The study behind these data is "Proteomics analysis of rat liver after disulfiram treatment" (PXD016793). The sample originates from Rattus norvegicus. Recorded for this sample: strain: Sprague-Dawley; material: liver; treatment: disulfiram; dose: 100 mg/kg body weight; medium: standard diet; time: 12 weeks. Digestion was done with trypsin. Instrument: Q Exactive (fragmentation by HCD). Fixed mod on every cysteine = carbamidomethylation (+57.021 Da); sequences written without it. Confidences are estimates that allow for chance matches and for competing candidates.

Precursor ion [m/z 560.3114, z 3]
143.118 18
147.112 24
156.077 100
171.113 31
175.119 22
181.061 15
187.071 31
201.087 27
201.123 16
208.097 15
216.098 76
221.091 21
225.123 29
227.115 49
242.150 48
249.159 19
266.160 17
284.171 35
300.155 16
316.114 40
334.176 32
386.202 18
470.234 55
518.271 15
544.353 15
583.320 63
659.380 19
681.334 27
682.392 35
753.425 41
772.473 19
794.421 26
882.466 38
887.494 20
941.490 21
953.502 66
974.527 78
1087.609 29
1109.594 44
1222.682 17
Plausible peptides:
- LQSQLGVAEAVLGEHK - 99%
Modifications: none; Molecular formula: C73H123N21O24; Error: +4.4 ppm; Protein match: FYVE and coiled-coil domain-containing protein 1 (Fyco1, D3Z9D2); Location: 782-797; Taxon: Rattus norvegicus; Precursor neutral mass: 1677.912 Da
Fragment matches:
ion	m/z
y1	147.112
b2-NH3	225.123
b2	242.150
y2-H2O	266.160
y2	284.171
VAE internal	300.155
SQLG internal	386.202
y4	470.234
y10-NH3++	518.271
y5	583.320
y6	682.392
y7	753.425
y8	882.466
y9	953.502
y11	1109.594
y12	1222.682